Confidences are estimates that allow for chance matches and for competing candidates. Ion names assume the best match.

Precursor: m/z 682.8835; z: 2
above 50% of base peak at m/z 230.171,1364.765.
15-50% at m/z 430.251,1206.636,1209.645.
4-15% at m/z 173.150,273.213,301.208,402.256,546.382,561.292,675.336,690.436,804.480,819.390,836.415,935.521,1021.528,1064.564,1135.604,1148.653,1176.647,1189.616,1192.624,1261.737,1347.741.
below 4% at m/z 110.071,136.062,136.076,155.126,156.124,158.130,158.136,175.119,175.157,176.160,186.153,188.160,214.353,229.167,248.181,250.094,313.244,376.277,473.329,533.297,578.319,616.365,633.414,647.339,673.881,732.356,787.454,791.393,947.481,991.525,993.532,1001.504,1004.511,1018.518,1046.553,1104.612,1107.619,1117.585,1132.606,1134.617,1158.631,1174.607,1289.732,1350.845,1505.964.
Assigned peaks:
| m/z | ion |
|---|---|
| 230.171 | cleaved tag |
| 273.213 | a1 |
| 301.208 | b1 |
| 402.256 | a2 |
| 430.251 | b2 |
| 533.297 | a3 |
| 546.382 | y3 |
| 561.292 | b3 |
| 616.365 | internal NGSK(+229.16) |
| 633.414 | y4 |
| 647.339 | a4 |
| 673.881 | p-H2O^2 |
| 675.336 | b4 |
| 690.436 | y5 |
| 732.356 | b5 |
| 787.454 | y6-NH3 |
| 791.393 | a6 |
| 804.480 | y6 |
| 819.390 | b6 |
| 935.521 | y7 |
| 1046.553 | y8-H2O |
| 1064.564 | y8 |
| 1148.653 | a7 |
| 1158.631 | b7-H2O |
| 1176.647 | b7 |
| 1261.737 | a8 |
| 1289.732 | b8 |
| 1364.765 | p |
Candidate sequences:
  (+229.16)-AEMNGSK(+229.16)LG [confident, 99%]
Mods: a TMT 6/10/11-plex tag on the N-terminus and a TMT 6/10/11-plex tag on K7
Chemical formula: C52[13C]8H103N13[15N]2O18S
Theoretical neutral mass: 1363.7535 Da
Mass error: -0.8 ppm
Matched intensity: 65%
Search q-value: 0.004

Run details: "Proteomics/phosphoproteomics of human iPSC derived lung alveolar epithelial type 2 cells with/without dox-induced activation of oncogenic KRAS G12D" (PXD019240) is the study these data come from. The sample was sourced from Homo sapiens. Sample details: strain: iPSC line with NKX2-1 GFP and SFTPC tdTomato reporters; material: iPSC-derived alveolar epithelial type 2 cells; genotype: doxycycline-inducible KRAS G12D in AAVS1; extract: whole proteome; tmt mix: doxycycline vs vehicle. The peptides come from proteins digested with trypsin. MS/MS acquired on Q Exactive HF-X. Charge deconvolution was applied to those fragments whose charge was readable.